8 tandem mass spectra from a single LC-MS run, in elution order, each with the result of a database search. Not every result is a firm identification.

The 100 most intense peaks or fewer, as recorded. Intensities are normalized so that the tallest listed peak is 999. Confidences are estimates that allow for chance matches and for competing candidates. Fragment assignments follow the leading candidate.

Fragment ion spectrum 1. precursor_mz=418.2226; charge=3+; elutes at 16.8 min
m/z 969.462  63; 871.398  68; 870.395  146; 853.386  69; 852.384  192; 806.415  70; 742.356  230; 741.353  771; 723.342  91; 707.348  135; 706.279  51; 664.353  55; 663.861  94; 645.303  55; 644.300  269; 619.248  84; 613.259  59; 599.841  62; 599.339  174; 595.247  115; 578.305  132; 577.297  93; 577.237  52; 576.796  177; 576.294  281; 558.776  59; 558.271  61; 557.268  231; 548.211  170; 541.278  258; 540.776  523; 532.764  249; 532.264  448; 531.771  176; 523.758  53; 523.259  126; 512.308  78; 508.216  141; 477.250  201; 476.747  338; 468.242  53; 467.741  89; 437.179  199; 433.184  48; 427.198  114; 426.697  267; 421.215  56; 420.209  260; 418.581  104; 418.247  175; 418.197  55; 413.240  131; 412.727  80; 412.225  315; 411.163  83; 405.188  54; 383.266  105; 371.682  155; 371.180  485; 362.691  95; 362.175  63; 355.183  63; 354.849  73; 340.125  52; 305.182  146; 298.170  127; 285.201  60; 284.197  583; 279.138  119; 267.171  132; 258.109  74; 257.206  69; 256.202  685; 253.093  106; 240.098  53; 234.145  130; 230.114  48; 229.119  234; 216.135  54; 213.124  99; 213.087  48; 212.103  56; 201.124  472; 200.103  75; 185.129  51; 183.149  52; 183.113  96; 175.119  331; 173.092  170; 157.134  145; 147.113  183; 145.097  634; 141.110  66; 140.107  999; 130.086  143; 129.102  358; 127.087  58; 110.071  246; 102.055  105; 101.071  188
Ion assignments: 147.113 -> y1 +K; 234.145 -> y2 +S; 305.182 -> y3 +A; 420.209 -> y4 +D; 557.268 -> y5 +H; 279.138 -> y5^2; 644.300 -> y6 +S; 741.353 -> y7 +P; 371.180 -> y7^2; 870.395 -> y8 +E; 969.462 -> y9 +V; 284.197 -> b2 +VK(+56.03); 383.266 -> b3 +V; 512.308 -> b4 +E; 129.102 -> y1-H2O; 130.086 -> y1-NH3; 216.135 -> y2-H2O; 723.342 -> y7-H2O; 362.175 -> y7-H2O^2; 852.384 -> y8-H2O; 426.697 -> y8-H2O^2; 267.171 -> b2-NH3; 256.202 -> a2; 340.125 -> int(SHD); 411.163 -> int(SHDA); 413.240 -> int(K(+56.03)VE); 437.179 -> int(PSHD); 508.216 -> int(PSHDA); 595.247 -> int(PSHDAS); 102.055 -> imm. E; 110.071 -> imm. H; 257.206 -> a2 iso1; 285.201 -> b2 iso1; 371.682 -> y7^2 iso1; 421.215 -> y4 iso1; 427.198 -> y8-H2O^2 iso1; 558.271 -> y5 iso1; 645.303 -> y6 iso1; 742.356 -> y7 iso1; 853.386 -> y8-H2O iso1; 871.398 -> y8 iso1
Leading candidate: VK(+56.03)VEPSHDASK (0.90)
Modified residues: propionylation on K2 | Explained intensity: 44% | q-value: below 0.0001

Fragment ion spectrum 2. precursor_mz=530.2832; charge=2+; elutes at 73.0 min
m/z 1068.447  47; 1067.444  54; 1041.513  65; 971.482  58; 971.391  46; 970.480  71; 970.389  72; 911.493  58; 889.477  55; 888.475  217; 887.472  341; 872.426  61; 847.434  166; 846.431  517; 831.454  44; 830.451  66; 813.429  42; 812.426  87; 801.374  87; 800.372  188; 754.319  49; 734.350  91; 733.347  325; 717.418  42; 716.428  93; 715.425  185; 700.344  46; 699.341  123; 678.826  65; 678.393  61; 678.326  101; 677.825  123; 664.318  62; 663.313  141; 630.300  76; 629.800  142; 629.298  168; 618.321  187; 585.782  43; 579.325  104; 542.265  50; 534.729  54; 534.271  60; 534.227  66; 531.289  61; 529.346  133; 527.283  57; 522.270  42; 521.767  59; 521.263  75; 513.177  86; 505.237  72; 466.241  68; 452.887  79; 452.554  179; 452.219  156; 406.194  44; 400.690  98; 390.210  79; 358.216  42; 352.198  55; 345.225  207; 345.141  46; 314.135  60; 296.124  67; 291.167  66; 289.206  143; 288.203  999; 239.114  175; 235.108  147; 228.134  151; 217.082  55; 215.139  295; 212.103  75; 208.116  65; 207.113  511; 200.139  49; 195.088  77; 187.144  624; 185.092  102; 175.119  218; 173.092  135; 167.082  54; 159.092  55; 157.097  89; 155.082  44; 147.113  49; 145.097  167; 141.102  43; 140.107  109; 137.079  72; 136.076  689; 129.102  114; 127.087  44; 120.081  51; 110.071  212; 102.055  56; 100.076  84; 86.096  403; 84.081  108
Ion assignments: 175.119 -> y1 +R; 288.203 -> y2 +L; 345.225 -> y3 +G; 715.425 -> y5 +WK(+56.03); 358.216 -> y5^2; 830.451 -> y6 +D; 887.472 -> y7 +G; 173.092 -> b2 +AT; 345.141 -> b4 +GD; 155.082 -> b2-H2O; 212.103 -> b3-H2O; 145.097 -> a2; 86.096 -> imm. L/I; 159.092 -> imm. W; 289.206 -> y2 iso1; 716.428 -> y5 iso1; 831.454 -> y6 iso1; 888.475 -> y7 iso1; 889.477 -> y7 iso2
Leading candidate: ATGDWK(+56.03)GLR (0.90)
Modified residues: propionylation on K6 | Explained intensity: 27% | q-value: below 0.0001

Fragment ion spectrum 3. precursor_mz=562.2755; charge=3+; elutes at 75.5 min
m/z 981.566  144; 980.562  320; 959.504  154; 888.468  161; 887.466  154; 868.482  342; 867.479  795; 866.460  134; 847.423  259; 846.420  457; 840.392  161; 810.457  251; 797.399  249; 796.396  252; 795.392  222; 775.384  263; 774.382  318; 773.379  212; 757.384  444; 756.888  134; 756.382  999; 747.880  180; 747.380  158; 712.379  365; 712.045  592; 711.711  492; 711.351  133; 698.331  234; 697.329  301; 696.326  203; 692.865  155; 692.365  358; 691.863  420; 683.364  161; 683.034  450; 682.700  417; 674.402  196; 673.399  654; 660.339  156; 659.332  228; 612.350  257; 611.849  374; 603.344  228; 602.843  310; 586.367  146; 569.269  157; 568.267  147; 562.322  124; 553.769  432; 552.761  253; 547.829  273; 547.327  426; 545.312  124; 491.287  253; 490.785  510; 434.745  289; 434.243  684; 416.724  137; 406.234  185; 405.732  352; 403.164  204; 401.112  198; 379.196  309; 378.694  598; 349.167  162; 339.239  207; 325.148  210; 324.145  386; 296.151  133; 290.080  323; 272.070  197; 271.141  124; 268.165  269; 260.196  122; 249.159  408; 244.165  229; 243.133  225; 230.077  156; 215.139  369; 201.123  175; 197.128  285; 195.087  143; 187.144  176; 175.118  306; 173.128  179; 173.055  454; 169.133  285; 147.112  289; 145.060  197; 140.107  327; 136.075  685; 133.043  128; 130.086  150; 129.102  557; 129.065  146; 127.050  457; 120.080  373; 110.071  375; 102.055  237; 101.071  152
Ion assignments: 175.118 -> y1 +R; 586.367 -> y4 +K(+56.03)NI; 673.399 -> y5 +S; 810.457 -> y6 +H; 405.732 -> y6^2; 867.479 -> y7 +G; 434.243 -> y7^2; 980.562 -> y8 +L; 490.785 -> y8^2; 547.327 -> y9^2 +L; 611.849 -> y10^2 +E; 691.863 -> y11^2 +C(+57.02); 756.382 -> y12^2 +E; 173.055 -> b2 +GD; 602.843 -> y10-H2O^2; 747.380 -> y12-H2O^2; 145.060 -> a2; 403.164 -> int(C(+57.02)EL); 102.055 -> imm. E; 110.071 -> imm. H; 133.043 -> imm. C(cam); 406.234 -> y6^2 iso1; 434.745 -> y7^2 iso1; 491.287 -> y8^2 iso1; 547.829 -> y9^2 iso1; 603.344 -> y10-H2O^2 iso1; 612.350 -> y10^2 iso1; 674.402 -> y5 iso1; 692.365 -> y11^2 iso1; 692.865 -> y11^2 iso2; 747.880 -> y12-H2O^2 iso1; 756.888 -> y12^2 iso1; 868.482 -> y7 iso1; 981.566 -> y8 iso1
Leading candidate: GDEC(+57.02)ELLGHSK(+56.03)NIR as its M+1 isotope (0.90)
Modified residues: carbamidomethylation on C4 and propionylation on K11 | Explained intensity: 39% | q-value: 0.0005

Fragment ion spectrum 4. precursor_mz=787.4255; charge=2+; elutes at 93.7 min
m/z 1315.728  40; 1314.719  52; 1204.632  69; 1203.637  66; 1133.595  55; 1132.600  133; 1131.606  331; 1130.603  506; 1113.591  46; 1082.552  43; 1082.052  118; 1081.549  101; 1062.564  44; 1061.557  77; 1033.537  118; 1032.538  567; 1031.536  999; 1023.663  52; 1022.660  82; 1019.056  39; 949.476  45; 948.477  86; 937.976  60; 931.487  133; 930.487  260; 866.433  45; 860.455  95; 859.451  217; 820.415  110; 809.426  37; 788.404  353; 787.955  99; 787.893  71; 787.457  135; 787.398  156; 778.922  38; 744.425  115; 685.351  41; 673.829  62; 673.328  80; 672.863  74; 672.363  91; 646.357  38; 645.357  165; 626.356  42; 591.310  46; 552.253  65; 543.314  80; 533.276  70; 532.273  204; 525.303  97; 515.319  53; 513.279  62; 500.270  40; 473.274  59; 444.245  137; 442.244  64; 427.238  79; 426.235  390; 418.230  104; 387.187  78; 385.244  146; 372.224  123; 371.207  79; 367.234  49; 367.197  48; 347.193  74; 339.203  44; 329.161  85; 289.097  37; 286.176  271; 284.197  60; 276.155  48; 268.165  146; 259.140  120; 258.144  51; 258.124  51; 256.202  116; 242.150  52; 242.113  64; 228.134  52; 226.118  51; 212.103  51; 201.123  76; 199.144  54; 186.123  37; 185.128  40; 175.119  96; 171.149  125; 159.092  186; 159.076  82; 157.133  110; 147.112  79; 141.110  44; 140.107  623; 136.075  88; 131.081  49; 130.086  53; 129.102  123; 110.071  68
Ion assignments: 147.112 -> y1 +K; 276.155 -> y2 +E; 347.193 -> y3 +A; 418.230 -> y4 +A; 532.273 -> y5 +N; 645.357 -> y6 +I; 744.425 -> y7 +V; 859.451 -> y8 +D; 930.487 -> y9 +A; 1031.536 -> y10 +T; 1130.603 -> y11 +V; 1314.719 -> y12 +K(+56.03); 159.076 -> b2 +SA; 444.245 -> b4 +TK(+56.03); 543.314 -> b5 +V; 129.102 -> y1-H2O; 130.086 -> y1-NH3; 258.144 -> y2-H2O; 242.113 -> b3-H2O; 426.235 -> b4-H2O; 525.303 -> b5-H2O; 626.356 -> b6-H2O; 513.279 -> b10-NH3^2; 131.081 -> a2; 515.319 -> a5; 201.123 -> int(VT); 228.134 -> int(IN); 256.202 -> int(K(+56.03)V-CO); 268.165 -> int(TK(+56.03)-H2O); 284.197 -> int(K(+56.03)V); 286.176 -> int(TK(+56.03)); 367.234 -> int(TK(+56.03)V-H2O); 385.244 -> int(TK(+56.03)V); 387.187 -> int(VTAD); 427.238 -> b4-H2O iso1; 533.276 -> y5 iso1; 646.357 -> y6 iso1; 860.455 -> y8 iso1; 931.487 -> y9 iso1; 1032.538 -> y10 iso1; 1033.537 -> y10 iso2; 1131.606 -> y11 iso1; 1132.600 -> y11 iso2; 1133.595 -> y11 iso3; 1315.728 -> y12 iso1
Leading candidate: SATK(+56.03)VTADVINAAEK (0.90)
Modified residues: propionylation on K4 | Explained intensity: 58% | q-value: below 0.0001

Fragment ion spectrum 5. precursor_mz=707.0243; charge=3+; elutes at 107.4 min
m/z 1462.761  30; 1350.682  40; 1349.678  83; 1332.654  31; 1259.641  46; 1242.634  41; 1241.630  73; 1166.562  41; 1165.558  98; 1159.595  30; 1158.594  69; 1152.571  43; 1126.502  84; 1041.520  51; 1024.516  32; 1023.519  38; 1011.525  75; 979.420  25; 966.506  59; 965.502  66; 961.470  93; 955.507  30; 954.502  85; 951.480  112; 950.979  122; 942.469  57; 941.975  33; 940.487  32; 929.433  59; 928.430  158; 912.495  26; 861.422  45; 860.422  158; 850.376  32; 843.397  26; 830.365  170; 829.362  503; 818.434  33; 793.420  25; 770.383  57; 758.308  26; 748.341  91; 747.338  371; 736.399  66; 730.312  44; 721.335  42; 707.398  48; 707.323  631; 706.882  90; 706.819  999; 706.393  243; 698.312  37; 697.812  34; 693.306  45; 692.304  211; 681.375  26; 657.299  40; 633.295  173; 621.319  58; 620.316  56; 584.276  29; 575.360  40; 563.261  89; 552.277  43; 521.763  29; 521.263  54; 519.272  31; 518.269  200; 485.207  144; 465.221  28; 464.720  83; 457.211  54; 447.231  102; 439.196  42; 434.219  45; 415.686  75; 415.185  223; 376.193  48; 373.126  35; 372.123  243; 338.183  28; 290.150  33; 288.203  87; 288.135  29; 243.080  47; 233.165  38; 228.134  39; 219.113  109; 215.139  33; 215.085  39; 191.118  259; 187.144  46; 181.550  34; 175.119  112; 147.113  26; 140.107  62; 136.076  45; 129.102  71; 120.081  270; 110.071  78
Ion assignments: 175.119 -> y1 +R; 376.193 -> y3 +NS; 447.231 -> y4 +A; 518.269 -> y5 +A; 633.295 -> y6 +D; 747.338 -> y7 +N; 860.422 -> y8 +L; 961.470 -> y9 +T; 1165.558 -> y11 +GF; 1349.678 -> y12 +K(+56.03); 1462.761 -> y13 +I; 950.979 -> y17^2; 219.113 -> b2 +AF; 290.150 -> b3 +A; 657.299 -> b6 +ETH; 770.383 -> b7 +I; 954.502 -> b8 +K(+56.03); 1011.525 -> b9 +G; 1158.594 -> b10 +F; 1259.641 -> b11 +T; 730.312 -> y7-NH3; 843.397 -> y8-NH3; 1332.654 -> y12-NH3; 941.975 -> y17-H2O^2; 942.469 -> y17-NH3^2; 1241.630 -> b11-H2O; 621.319 -> b11-H2O^2; 191.118 -> a2; 187.144 -> int(TL-CO); 215.139 -> int(TL); 228.134 -> int(LN); 439.196 -> int(AETH); 110.071 -> imm. H; 120.081 -> imm. F; 519.272 -> y5 iso1; 748.341 -> y7 iso1; 861.422 -> y8 iso1; 951.480 -> y17^2 iso1; 955.507 -> b8 iso1; 1159.595 -> b10 iso1; 1166.562 -> y11 iso1; 1242.634 -> b11-H2O iso1; 1350.682 -> y12 iso1
Leading candidate: AFAETHIK(+56.03)GFTLNDAANSR (0.90)
Modified residues: propionylation on K8 | Explained intensity: 39% | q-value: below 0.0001

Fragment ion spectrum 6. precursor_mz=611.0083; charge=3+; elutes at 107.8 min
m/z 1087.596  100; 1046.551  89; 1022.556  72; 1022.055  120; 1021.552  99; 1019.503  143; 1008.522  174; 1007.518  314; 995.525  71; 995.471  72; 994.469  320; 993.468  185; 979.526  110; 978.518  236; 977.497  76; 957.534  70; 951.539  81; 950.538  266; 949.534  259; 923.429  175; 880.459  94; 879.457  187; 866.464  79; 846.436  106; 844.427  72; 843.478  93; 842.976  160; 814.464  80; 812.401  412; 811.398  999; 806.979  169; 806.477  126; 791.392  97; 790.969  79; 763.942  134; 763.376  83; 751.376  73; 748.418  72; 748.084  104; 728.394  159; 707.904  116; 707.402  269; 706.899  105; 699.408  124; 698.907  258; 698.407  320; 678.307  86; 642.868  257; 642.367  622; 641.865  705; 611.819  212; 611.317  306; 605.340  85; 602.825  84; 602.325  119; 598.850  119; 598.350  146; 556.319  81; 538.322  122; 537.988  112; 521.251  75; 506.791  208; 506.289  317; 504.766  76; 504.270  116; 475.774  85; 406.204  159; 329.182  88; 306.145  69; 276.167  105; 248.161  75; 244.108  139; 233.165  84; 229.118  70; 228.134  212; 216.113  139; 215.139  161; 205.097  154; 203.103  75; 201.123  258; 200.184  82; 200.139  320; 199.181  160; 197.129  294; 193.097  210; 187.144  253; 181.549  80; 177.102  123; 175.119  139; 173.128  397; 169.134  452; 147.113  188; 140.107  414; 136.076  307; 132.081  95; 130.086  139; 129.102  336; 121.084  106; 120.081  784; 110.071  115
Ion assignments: 147.113 -> y1 +K; 248.161 -> y2 +T; 949.534 -> y8; 706.899 -> y12^2; 205.097 -> b2 +FG; 306.145 -> b3 +T; 129.102 -> y1-H2O; 130.086 -> y1-NH3; 728.394 -> b7-NH3; 177.102 -> a2; 110.071 -> imm. H; 120.081 -> imm. F; 136.076 -> imm. Y; 121.084 -> imm. F iso1; 950.538 -> y8 iso1; 951.539 -> y8 iso2
Leading candidate: FGTINIVHPK(+56.03)LGSYTK (0.35)

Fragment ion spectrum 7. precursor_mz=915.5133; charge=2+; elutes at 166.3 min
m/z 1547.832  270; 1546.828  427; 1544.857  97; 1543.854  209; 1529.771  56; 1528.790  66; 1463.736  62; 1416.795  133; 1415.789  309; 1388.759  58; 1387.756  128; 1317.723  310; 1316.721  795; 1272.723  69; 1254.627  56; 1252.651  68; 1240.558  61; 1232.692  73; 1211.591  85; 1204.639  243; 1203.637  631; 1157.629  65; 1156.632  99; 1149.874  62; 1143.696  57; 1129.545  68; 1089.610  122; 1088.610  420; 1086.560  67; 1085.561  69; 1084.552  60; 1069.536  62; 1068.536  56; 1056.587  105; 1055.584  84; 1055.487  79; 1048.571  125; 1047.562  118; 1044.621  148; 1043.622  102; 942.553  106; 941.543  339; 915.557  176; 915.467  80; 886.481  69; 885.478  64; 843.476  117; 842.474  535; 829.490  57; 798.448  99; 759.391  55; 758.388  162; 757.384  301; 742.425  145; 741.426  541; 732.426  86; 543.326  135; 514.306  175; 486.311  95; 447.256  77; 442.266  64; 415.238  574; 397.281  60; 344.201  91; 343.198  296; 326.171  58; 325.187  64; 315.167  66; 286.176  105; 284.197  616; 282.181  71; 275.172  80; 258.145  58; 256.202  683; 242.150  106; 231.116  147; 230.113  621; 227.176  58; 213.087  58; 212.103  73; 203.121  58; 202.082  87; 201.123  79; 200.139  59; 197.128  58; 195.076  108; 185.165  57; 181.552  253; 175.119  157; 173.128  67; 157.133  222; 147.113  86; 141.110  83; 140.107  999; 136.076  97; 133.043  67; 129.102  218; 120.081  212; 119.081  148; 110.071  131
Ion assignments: 175.119 -> y1 +R; 543.326 -> y5; 741.426 -> y7 +PT; 842.474 -> y8 +T; 941.543 -> y9 +V; 1088.610 -> y10 +F; 1203.637 -> y11 +D; 1316.721 -> y12 +L; 1415.789 -> y13 +V; 1546.828 -> y14 +M; 284.197 -> b2 +K(+56.03)V; 415.238 -> b3 +M; 514.306 -> b4 +V; 157.133 -> a1; 256.202 -> a2; 486.311 -> a4; 173.128 -> int(VT-CO); 201.123 -> int(VT); 203.121 -> int(VM-CO); 231.116 -> int(VM); 344.201 -> int(MVL); 120.081 -> imm. F; 742.425 -> y7 iso1; 843.476 -> y8 iso1; 942.553 -> y9 iso1; 1089.610 -> y10 iso1; 1204.639 -> y11 iso1; 1317.723 -> y12 iso1; 1416.795 -> y13 iso1; 1547.832 -> y14 iso1
Leading candidate: K(+56.03)VMVLDFVTPTPLGTR (0.90)
Modified residues: propionylation on K1 | Explained intensity: 52% | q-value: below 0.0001

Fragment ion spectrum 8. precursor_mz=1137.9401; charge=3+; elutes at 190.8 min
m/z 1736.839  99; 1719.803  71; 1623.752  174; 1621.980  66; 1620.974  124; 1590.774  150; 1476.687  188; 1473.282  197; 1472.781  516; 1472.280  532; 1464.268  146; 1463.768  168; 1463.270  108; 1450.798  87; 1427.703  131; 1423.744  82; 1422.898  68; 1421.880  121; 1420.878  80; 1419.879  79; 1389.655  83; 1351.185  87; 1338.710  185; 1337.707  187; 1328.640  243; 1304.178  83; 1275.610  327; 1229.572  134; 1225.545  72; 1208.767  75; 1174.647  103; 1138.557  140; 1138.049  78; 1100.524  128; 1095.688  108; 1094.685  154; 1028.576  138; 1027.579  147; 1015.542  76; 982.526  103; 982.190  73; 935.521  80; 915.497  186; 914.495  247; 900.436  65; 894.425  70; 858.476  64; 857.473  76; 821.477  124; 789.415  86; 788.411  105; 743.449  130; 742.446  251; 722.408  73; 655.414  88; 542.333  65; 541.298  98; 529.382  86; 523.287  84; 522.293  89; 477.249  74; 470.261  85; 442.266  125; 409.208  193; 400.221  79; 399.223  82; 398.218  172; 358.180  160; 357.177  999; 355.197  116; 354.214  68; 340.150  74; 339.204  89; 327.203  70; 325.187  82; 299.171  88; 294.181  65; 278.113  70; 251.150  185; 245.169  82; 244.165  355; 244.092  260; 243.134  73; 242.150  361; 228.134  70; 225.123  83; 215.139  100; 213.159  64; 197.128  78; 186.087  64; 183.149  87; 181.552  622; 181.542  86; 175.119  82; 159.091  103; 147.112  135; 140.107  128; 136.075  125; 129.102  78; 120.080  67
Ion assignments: 147.112 -> y1 +K; 244.165 -> y2 +P; 542.333 -> y5 +GLQ; 655.414 -> y6 +L; 742.446 -> y7 +S; 857.473 -> y8 +N(+0.98); 914.495 -> y9 +G; 1027.579 -> y10 +L; 1174.647 -> y11 +F; 1337.707 -> y12 +Y; 1450.798 -> y13 +I; 242.150 -> b2 +IQ; 357.177 -> b3 +D; 470.261 -> b4 +L; 129.102 -> y1-H2O; 354.214 -> y3-H2O; 355.197 -> y3-NH3; 1463.270 -> y27-NH3^2; 225.123 -> b2-NH3; 340.150 -> b3-NH3; 442.266 -> a4; 294.181 -> int(PPV); 299.171 -> int(NAI); 327.203 -> int(LVN); 339.204 -> int(LQP); 409.208 -> int(PPVD); 522.293 -> int(PPVDL); 120.080 -> imm. F; 136.075 -> imm. Y; 245.169 -> y2 iso1; 358.180 -> b3 iso1; 743.449 -> y7 iso1; 858.476 -> y8 iso1; 915.497 -> y9 iso1; 1028.576 -> y10 iso1; 1338.710 -> y12 iso1; 1463.768 -> y27-NH3^2 iso1; 1464.268 -> y27-NH3^2 iso2
Leading candidate: IQDLPPVDLSLVNKDENAIYFLGN(+0.98)SLGLQPK (0.90)
Modified residues: deamidation on N24 | Explained intensity: 42% | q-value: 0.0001

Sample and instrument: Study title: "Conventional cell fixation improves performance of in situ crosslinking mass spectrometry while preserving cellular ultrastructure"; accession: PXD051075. Species listed for the study: Escherichia coli and Homo sapiens. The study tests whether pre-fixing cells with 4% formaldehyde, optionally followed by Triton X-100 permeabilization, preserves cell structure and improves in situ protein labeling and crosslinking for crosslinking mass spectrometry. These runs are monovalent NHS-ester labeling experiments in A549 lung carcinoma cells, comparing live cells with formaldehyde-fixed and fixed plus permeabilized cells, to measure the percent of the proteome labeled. Experimental condition: strain: A549; material: cells; treatment: no fixation; dose: 1 mM labeling reagent; time: 30 min labeling; medium: Ham's F-12K with 10% FBS. The digesting enzyme was trypsin. The peptide ions were fragmented by HCD; the mass spectrometer was Orbitrap Eclipse.